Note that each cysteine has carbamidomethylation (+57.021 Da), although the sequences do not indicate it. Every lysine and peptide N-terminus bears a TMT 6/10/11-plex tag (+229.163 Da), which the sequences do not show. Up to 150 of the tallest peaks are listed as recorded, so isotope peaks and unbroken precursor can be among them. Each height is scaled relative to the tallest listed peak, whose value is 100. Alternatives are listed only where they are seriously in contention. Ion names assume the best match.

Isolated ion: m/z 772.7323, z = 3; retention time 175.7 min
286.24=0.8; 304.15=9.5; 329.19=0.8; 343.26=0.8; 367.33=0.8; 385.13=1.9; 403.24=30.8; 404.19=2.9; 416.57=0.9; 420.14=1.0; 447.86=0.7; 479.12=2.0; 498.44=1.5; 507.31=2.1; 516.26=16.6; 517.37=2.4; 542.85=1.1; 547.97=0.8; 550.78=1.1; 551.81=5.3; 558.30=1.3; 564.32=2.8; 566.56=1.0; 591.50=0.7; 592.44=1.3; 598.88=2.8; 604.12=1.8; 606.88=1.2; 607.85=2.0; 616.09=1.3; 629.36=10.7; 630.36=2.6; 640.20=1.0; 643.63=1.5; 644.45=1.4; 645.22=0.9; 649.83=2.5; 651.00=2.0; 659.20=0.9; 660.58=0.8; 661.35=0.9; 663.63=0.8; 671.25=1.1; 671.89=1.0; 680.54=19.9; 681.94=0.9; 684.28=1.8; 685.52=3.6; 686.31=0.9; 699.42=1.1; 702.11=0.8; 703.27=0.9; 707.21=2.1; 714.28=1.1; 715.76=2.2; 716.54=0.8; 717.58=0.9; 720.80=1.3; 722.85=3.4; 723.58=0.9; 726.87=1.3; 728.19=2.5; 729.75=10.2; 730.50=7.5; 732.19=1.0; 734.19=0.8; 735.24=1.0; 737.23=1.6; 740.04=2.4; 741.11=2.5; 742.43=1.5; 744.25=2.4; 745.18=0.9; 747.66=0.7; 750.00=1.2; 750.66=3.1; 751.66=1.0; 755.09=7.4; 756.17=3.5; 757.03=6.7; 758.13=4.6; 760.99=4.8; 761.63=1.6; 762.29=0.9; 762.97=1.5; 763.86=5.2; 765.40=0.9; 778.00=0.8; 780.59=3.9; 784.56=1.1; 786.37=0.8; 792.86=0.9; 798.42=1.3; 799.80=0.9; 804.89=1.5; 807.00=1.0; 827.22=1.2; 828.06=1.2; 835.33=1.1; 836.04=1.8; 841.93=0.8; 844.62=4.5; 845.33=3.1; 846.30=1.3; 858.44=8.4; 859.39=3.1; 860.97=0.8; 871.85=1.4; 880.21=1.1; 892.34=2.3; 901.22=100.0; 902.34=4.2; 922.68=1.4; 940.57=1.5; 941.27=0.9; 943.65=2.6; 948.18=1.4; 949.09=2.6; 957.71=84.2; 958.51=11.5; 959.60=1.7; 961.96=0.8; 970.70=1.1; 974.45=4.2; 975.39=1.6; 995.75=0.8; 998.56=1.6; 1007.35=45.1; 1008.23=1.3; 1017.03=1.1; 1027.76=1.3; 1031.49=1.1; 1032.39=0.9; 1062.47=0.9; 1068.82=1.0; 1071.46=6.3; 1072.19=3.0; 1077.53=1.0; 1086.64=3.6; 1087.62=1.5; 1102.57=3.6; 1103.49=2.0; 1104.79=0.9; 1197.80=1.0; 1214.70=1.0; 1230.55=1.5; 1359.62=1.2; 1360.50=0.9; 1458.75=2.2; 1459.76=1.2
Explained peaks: 304.15 is y2; 403.24 is y3; 516.26 is y4; 858.44 is y7; 1086.64 is y9; 607.85 is y10²⁺; 744.25 is b5; 845.33 is b6; 974.45 is b7; 1102.57 is b9; 551.81 is b9²⁺; 680.54 is b11²⁺; 1458.75 is b12; 729.75 is b12²⁺; 780.59 is b13²⁺; 901.22 is b15²⁺; 1007.35 is b17²⁺; 1071.46 is b18²⁺; 598.88 is y10-H2O²⁺; 629.36 is y5 or b4; 957.71 is b16²⁺ or y8; 404.19 is y3+i; 517.37 is y4+i; 745.18 is b5+i; 846.30 is b6+i; 859.39 is y7+i; 975.39 is b7+i; 1087.62 is y9+i; 1103.49 is b9+i; 1459.76 is b12+i
Candidate: EQAADTEGAQEVTQLLVER
Match probability: 0.99
Mods: only the fixed ones
Molecular formula: C94[13C]4H163N26[15N]O37
Intensity explained: 65%
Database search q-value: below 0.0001
Protein: AP-3 complex subunit delta-1 (Ap3d1, F7F0K5)
Protein's organism: Rattus norvegicus
Precursor neutral mass: 2315.175 Da

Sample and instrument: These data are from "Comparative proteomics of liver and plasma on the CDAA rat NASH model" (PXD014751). Derived from Rattus norvegicus. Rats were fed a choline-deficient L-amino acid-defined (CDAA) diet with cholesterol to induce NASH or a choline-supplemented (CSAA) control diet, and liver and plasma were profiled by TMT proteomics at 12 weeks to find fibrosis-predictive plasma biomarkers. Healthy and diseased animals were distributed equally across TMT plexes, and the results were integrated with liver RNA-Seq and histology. The sample: strain: Han Wistar (RjHan:WI); time: 12 weeks on diet; diet: CDAA and CSAA animals mixed in one TMT plex. Digestion enzyme: trypsin. Fragmentation: CID; instrument: Orbitrap Fusion Lumos. The fragment scans are low resolution (about ±0.5 m/z).